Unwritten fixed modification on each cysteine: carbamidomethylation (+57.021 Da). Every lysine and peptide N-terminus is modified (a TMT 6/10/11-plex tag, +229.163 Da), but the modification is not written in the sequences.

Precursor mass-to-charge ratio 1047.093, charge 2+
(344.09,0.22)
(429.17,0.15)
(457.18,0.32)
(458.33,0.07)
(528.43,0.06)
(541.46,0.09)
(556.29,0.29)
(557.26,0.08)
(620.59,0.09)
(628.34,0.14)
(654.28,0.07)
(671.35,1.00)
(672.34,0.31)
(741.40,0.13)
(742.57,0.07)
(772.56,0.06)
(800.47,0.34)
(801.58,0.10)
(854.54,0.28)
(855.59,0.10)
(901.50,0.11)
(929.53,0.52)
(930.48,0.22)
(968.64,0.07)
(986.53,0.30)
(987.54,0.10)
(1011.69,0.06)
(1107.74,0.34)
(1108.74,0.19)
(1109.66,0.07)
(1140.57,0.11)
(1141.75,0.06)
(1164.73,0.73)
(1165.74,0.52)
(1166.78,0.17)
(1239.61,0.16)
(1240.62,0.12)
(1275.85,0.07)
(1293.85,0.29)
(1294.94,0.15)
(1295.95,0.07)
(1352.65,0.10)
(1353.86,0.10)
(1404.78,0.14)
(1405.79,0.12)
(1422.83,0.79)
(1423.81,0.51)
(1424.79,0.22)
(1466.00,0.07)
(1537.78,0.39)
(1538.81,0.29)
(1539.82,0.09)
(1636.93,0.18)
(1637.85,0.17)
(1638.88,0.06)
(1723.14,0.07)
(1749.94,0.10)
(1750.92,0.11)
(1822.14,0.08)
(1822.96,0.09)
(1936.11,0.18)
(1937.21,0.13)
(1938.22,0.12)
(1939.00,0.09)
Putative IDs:
1) NLVDEEGPGVLLSGLVPR - near certain
Monoisotopic mass: 2092.1731 Da
Bond coverage: 14 of 17
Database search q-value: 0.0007
From protein: ADP,ATP carrier protein (PECAL_5P21690, A0A8J2SW78)
Species: Pelagomonas calceolata
Residues whose order the peaks leave open: P8-G9, G14-L15, P17-R18
Interpreted peaks: b1 = 344.09; b2 = 457.18; b2 iso1 = 458.33; a3 = 528.43; y5 = 541.46; b3 = 556.29; b3 iso1 = 557.26; y6 = 628.34; b4-NH3 = 654.28; b4 = 671.35; b4 iso1 = 672.34; y7 = 741.40; y7 iso1 = 742.57; a5 = 772.56; b5 = 800.47; b5 iso1 = 801.58; y8 = 854.54; y8 iso1 = 855.59; a6 = 901.50; b6 = 929.53; b6 iso1 = 930.48; b7-H2O = 968.64; b7 = 986.53; b7 iso1 = 987.54; y11 = 1107.74; y11 iso1 = 1108.74; b9 = 1140.57; b9 iso1 = 1141.75; y12 = 1164.73; y12 iso1 = 1165.74; b10 = 1239.61; b10 iso1 = 1240.62; y13-H2O = 1275.85; y13 = 1293.85; y13 iso1 = 1294.94; b11 = 1352.65; y14-H2O = 1404.78; y14 = 1422.83; y14 iso1 = 1423.81; b12 = 1466.00; y15 = 1537.78; y15 iso1 = 1538.81; y16 = 1636.93; y16 iso1 = 1637.85; b15 = 1723.14; y17 = 1749.94; y17 iso1 = 1750.92; b16 = 1822.14; b16 iso1 = 1822.96

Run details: Species of origin: Pelagomonas calceolata. The sample: strain: CCMP1756; material: cells; medium: Aquil synthetic seawater; mixed conditions: iron replete, deplete and resupply at high and low light, day and night, plus pooled reference; fraction: 3. Digestion of the proteins employed trypsin. Run on LTQ Orbitrap Velos, fragmented with CID. Fragment m/z values are accurate only to about 0.5.